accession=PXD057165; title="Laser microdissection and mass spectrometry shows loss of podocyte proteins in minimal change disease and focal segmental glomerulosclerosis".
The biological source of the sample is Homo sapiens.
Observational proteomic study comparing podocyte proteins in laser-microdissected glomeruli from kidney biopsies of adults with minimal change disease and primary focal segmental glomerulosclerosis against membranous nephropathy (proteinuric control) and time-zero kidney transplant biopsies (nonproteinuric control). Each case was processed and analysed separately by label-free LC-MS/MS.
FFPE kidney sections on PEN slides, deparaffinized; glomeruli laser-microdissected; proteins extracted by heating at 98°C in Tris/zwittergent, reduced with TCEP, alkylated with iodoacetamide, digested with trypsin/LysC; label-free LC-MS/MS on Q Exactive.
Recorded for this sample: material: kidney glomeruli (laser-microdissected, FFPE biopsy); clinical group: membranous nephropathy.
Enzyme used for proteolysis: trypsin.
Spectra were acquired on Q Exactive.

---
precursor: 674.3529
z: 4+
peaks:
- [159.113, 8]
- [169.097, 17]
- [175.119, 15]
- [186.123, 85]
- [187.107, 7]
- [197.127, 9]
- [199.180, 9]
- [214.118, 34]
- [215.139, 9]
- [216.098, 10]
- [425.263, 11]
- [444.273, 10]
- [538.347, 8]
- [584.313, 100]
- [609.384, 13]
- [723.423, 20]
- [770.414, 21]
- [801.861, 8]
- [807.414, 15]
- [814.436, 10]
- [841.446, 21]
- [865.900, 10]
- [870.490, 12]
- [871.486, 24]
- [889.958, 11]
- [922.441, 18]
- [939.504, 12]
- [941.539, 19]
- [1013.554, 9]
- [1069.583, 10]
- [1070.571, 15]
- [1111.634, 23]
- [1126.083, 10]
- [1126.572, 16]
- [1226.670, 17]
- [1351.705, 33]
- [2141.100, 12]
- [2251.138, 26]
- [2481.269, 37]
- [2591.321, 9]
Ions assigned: 175.12: y1+, 425.26: y3+, 538.35: y4+, 609.38: y5+, 723.42: y6+, 870.49: y7+, 941.54: y8+, 1111.63: y10+, 1226.67: y11+, 814.44: y14++, 939.50: y16++, 1070.57: y18++, 2481.27: y21+, 214.12: b2+, 2251.14: y19-NH3+, 1126.08: y19-NH3++, 1126.57: b20-H2O++, 186.12: a2+
Call: NVNVQN[Deamidated]FHISWKDGLAFNALIHR
Probability correct: 0.75
Alternative assignments: NVN[Deamidated]VQNFHISWKDGLAFNALIHR (0.15)
Protein's organism: Homo sapiens | Neutral mass: 2693.382 Da